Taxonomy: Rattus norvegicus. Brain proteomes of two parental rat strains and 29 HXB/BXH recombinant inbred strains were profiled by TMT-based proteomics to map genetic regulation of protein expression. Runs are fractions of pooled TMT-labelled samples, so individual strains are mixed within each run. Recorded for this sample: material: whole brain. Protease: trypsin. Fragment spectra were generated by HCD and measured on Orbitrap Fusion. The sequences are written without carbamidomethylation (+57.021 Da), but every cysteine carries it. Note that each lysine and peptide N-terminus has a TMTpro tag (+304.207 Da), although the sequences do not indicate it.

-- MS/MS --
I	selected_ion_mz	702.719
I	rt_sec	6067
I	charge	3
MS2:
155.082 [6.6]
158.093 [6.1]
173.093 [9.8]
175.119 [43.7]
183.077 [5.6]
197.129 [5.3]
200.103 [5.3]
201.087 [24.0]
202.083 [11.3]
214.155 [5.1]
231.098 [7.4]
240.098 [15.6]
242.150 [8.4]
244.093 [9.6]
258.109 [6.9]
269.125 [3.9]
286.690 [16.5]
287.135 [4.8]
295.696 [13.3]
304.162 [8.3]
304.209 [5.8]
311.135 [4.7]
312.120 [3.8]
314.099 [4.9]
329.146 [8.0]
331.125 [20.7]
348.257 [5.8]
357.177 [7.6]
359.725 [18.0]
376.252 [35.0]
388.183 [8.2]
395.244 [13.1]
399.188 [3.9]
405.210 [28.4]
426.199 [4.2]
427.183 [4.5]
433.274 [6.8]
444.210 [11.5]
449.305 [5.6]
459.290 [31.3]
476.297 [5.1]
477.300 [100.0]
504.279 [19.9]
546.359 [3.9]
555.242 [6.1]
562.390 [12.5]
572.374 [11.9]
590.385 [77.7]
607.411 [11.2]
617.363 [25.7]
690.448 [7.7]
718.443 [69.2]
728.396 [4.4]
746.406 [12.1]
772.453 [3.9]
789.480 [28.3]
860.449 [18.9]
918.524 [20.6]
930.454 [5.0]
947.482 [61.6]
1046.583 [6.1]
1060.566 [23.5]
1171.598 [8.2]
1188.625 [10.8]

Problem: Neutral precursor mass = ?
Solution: It is 2105.135 Da, since (m/z − 1.00728) × 3 gives that value.

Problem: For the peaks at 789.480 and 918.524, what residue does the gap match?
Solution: The gap is 129.044, which matches glutamate (E), residue mass 129.043.

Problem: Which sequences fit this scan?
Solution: ATLQAEQLSNELVTER
Conf.: confident
Other contenders: none

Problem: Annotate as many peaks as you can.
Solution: b2 477.300; b3 590.385; b4 718.443; y8 947.482; y1 175.119; b1 376.252; b2-H2O 459.290; y3 405.210; b5 789.480; y5 617.363; internal AE 201.087; y9 1060.566; internal SNE 331.125; b6 918.524; y4 504.279; y7 860.449; internal EQ-H2O 240.098; a3 562.390; y6 746.406; b3-H2O 572.374; internal LSNE 444.210; internal SN 202.083; y10 1188.625; internal AE-CO 173.093; internal NE 244.093; internal LQ 242.150; y2 304.162; y3-NH3 388.183; y10-NH3 1171.598; internal QAE 329.146; a4 690.448; internal NEL 357.177; internal TE 231.098; internal EQ 258.109; b7 1046.583; y1-NH3 158.093; a1 348.257; internal AE-H2O 183.077; a2 449.305; internal QA 200.103; internal LQ-CO 214.155; y8-NH3 930.454; y2-NH3 287.135; internal QAE-H2O 311.135; y6-H2O 728.396; b5-NH3 772.453

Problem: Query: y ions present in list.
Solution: y1, y2, y3, y4, y5, y6, y7, y8, y9 and y10.

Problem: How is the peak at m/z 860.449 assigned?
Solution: The ion at m/z 860.449 is y7, corresponding to the last 7 residues (NELVTER), charge 1+.

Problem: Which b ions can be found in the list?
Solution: b1, b2, b3, b4, b5, b6 and b7.